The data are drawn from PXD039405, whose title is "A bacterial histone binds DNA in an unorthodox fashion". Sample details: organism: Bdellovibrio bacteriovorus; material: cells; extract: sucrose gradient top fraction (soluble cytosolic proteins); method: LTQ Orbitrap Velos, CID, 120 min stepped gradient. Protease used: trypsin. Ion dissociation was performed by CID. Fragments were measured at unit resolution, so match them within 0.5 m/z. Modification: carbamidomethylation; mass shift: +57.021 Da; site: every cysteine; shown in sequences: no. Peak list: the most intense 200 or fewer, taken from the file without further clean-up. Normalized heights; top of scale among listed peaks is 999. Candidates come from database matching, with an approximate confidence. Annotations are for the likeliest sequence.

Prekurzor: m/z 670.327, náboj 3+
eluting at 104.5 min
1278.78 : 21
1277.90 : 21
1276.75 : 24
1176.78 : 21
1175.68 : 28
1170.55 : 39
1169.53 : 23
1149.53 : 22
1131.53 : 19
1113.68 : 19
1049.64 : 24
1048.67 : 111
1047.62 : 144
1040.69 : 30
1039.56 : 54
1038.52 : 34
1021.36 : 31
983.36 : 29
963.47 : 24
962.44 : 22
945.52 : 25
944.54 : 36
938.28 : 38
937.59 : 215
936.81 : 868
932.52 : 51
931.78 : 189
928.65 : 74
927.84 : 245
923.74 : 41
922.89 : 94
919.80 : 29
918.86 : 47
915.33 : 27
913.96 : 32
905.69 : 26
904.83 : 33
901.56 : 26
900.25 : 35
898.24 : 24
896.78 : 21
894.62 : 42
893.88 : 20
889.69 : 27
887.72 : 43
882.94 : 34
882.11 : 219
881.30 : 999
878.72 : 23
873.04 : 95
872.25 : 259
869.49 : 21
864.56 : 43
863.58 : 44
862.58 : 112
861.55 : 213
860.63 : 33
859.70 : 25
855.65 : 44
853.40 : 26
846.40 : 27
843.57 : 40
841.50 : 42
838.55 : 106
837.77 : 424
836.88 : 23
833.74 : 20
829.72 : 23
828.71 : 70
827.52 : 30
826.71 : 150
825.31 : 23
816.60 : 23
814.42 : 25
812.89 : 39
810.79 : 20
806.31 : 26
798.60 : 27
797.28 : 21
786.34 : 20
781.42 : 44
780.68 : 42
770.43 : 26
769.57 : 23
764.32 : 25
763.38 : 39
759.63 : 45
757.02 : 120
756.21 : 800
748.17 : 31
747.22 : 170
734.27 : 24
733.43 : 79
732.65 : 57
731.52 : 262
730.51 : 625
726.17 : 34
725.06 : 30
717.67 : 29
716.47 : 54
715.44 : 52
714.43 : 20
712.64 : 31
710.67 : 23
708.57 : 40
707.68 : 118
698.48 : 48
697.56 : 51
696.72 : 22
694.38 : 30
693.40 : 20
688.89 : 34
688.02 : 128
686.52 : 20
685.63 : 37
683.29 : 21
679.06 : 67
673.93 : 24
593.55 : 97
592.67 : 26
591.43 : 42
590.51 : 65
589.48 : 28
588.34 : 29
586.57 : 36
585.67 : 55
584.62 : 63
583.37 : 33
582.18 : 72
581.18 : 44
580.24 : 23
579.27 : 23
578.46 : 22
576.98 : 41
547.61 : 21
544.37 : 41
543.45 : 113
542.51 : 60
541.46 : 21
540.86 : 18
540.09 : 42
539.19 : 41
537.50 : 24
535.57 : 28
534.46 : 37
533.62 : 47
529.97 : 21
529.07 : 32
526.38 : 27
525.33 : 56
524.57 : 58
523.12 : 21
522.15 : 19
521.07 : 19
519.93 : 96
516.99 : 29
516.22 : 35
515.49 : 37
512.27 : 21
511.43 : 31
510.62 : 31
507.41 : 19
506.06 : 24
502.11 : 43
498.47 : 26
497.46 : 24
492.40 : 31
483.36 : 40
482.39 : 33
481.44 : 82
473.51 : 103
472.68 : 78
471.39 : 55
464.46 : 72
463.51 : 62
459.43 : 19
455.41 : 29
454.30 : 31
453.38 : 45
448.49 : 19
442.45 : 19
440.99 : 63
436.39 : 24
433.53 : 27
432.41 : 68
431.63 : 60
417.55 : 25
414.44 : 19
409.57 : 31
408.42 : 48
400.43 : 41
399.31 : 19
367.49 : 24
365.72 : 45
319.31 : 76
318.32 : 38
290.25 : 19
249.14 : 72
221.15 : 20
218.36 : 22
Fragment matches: 319.31 y3 +TAK, 432.41 y4 +L, 730.51 y7 +LGQ, 861.55 y8 +M, 1047.62 y9 +W, 1175.68 y10 +Q, 1276.75 y11 +T, 707.68 y12(2+) +H, 756.21 y13(2+) +P, 837.77 y14(2+) +Y, 881.30 y15(2+) +S, 931.78 y16(2+) +T, 249.14 b2 +M[Oxidation]T, 733.43 b6, 962.44 b8 +TQ, 543.45 y5-NH3, 747.22 y13-H2O(2+), 872.25 y15-H2O(2+), 688.02 b11-H2O(2+), 433.53 y4 isotope, 544.37 y5-NH3 isotope, 731.52 y7 isotope, 734.27 b6 isotope, 862.58 y8 isotope, 1048.67 y9 isotope, 1176.78 y10 isotope, 1277.90 y11 isotope
Top candidate: M[Oxidation]TSYPHTQWMLGQLTAK 99%
Molecular formula: C89H137N23O26S2; Calculated mass: 2007.9547 Da; Matched intensity: 40%; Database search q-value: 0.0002; Neutral mass: 2007.959 Da; Stretches of unproven order: L11-Q13, T15-K17